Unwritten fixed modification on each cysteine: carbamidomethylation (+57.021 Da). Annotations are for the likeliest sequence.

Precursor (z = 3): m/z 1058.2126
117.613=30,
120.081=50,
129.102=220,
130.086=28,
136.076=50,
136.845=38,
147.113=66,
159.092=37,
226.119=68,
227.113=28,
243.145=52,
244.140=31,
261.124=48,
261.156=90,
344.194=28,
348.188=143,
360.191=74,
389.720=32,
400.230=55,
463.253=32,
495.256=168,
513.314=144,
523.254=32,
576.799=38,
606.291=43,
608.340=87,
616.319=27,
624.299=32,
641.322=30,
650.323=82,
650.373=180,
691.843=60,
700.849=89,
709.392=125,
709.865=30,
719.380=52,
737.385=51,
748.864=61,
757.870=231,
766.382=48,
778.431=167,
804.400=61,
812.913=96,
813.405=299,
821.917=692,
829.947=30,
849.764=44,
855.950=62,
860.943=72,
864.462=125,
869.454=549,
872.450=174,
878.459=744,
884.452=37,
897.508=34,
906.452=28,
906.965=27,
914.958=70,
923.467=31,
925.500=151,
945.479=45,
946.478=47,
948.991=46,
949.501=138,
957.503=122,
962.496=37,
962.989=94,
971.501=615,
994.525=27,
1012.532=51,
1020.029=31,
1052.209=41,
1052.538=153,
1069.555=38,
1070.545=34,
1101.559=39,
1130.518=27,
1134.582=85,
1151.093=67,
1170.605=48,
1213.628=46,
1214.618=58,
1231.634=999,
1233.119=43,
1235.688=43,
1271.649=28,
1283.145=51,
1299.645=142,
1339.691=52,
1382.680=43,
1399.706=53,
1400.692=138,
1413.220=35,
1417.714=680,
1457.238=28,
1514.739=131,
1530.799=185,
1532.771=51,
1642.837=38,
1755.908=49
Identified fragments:
| m/z | ion |
|---|---|
| 147.113 | y1 |
| 261.156 | y2 |
| 348.188 | y3 |
| 495.256 | y4 |
| 608.340 | y5 |
| 709.392 | y6 |
| 872.450 | y7 |
| 1134.582 | y9 |
| 1231.634 | y10 |
| 616.319 | y10^2+ |
| 1417.714 | y11 |
| 1530.799 | y12 |
| 829.947 | y13^2+ |
| 1052.538 | y17^2+ |
| 244.140 | b2 |
| 400.230 | b4 |
| 513.314 | b5 |
| 650.373 | b6 |
| 778.431 | b7 |
| 389.720 | b7^2+ |
| 925.500 | b8 |
| 463.253 | b8^2+ |
| 1012.532 | b9 |
| 1069.555 | b10 |
| 1170.605 | b11 |
| 1299.645 | b12 |
| 650.323 | b12^2+ |
| 1400.692 | b13 |
| 700.849 | b13^2+ |
| 1514.739 | b14 |
| 757.870 | b14^2+ |
| 1642.837 | b15 |
| 821.917 | b15^2+ |
| 1755.908 | b16 |
| 878.459 | b16^2+ |
| 1020.029 | b18^2+ |
| 1101.559 | b19^2+ |
| 1151.093 | b20^2+ |
| 1283.145 | b22^2+ |
| 1339.691 | b23^2+ |
| 1413.220 | b24^2+ |
| 129.102 | y1-H2O |
| 130.086 | y1-NH3 |
| 243.145 | y2-H2O |
| 1213.628 | y10-H2O |
| 1214.618 | y10-NH3 |
| 1399.706 | y11-H2O |
| 227.113 | b2-NH3 |
| 994.525 | b9-H2O |
| 576.799 | b11-H2O^2+ |
| 641.322 | b12-H2O^2+ |
| 1382.680 | b13-H2O |
| 691.843 | b13-H2O^2+ |
| 748.864 | b14-H2O^2+ |
| 812.913 | b15-H2O^2+ |
| 813.405 | b15-NH3^2+ |
| 869.454 | b16-H2O^2+ |
| 962.496 | b17-H2O^2+ |
| 962.989 | b17-NH3^2+ |
| 897.508 | a8 |
| 1271.649 | a12 |
| 1052.209 | parent-H2O^3+ |
| 261.124 | internal PY |
| 344.194 | internal TNK |
| 360.191 | internal PYV |
| 523.254 | internal PYVY |
| 624.299 | internal PYVYT |
| 737.385 | internal PYVYTL |
| 120.081 | imm(F) |
| 136.076 | imm(Y) |
| 159.092 | imm(W) |
Possible identities:
- SRGVLHQFSGTETNKIWPYVYTLFSNK (0.99)
Calculated monoisotopic mass: 3171.6142 Da; Explained intensity: 81%; Bonds covered: 24 of 26; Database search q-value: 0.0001; Protein: Adenylate kinase 4, mitochondrial (AK4, P27144); Organism: Homo sapiens; Neutral mass: 3171.616 Da; Order not fixed by the main ion series: S1-R2, G3-V4

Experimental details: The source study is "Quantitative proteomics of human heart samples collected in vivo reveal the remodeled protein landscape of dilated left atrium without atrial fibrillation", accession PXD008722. organism=Homo sapiens. Experimental condition: material: right atrium biopsy; clinical group: mitral valve regurgitation; fraction: 7. Digest: trypsin. Precursors were fragmented using HCD; instrument: Q Exactive.